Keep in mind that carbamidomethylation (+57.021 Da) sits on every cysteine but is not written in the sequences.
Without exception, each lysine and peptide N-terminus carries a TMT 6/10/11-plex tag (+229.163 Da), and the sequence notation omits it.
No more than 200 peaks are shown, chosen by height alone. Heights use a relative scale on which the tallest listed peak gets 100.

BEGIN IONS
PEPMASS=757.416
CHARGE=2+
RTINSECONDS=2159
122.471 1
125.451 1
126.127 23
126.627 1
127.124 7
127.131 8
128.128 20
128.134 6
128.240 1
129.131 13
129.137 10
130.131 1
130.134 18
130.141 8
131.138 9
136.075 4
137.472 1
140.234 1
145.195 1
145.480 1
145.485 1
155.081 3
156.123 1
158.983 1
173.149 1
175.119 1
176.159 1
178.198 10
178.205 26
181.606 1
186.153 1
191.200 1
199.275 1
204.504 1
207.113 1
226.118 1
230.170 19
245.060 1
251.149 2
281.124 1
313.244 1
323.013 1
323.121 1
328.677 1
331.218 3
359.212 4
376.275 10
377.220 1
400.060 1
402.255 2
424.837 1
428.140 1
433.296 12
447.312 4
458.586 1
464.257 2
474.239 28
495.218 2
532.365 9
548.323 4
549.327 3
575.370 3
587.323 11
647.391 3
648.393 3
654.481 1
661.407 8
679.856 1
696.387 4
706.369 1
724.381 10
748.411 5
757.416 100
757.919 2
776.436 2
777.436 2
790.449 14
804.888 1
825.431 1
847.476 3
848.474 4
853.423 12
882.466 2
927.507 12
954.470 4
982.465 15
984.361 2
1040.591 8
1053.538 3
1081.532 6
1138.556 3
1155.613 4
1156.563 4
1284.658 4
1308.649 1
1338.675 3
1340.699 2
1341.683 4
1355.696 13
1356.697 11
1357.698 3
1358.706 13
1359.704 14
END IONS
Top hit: EDLHEEVGK (confident)
Mods: only the fixed ones
Chemical formula: C60[13C]8H110N14[15N]2O22
Theoretical neutral mass: 1512.8190 Da
Share of listed intensity explained: 69%
Backbone bonds with an ion: 8 of 8
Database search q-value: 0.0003
From protein: High mobility group nucleosome-binding domain-containing protein 5 (Hmgn5, Q9JL35)
Position in protein: 246-254
Measured neutral mass: 1512.817 Da
Residues whose order the peaks leave open: none
Matched peaks: 757.416 (p^2), 474.239 (b2), 126.127 (tag reporter), 128.128 (tag reporter), 230.170 (intact tag), 130.134 (tag reporter), 982.465 (b6), 790.449 (y5), 129.131 (tag reporter), 927.507 (y6), 433.296 (y2), 853.423 (b5), 587.323 (b3), 376.275 (y1), 129.137 (tag reporter), 724.381 (b4), 532.365 (y3), 131.138 (tag reporter), 661.407 (y4), 130.141 (tag reporter), 1040.591 (y7), 127.131 (tag reporter), 127.124 (tag reporter), 1081.532 (b7), 128.134 (tag reporter), 748.411 (p-H2O^2), 954.470 (a6), 359.212 (b1), 1155.613 (y8), 696.387 (a4), 1053.538 (a7), 331.218 (a1), 1138.556 (b8), 464.257 (y6^2), 495.218 (int DLHE), 251.149 (int LH), 757.919 (p^2+i), 706.369 (b4-H2O), 825.431 (a5), 130.131 (tag reporter)

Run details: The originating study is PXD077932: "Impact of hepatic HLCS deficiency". Sampled organism(s): Mus musculus. Recorded for this sample: run type: fraction series; material: liver; genotype: Hlcs floxed; time: 24 h fasted; tmt mix: eGFP-injected control and iCre-injected Hlcs liver knockout; fraction: 9. Enzyme used for proteolysis: trypsin. The measurements used Orbitrap Fusion Lumos as the mass spectrometer and HCD for fragmentation.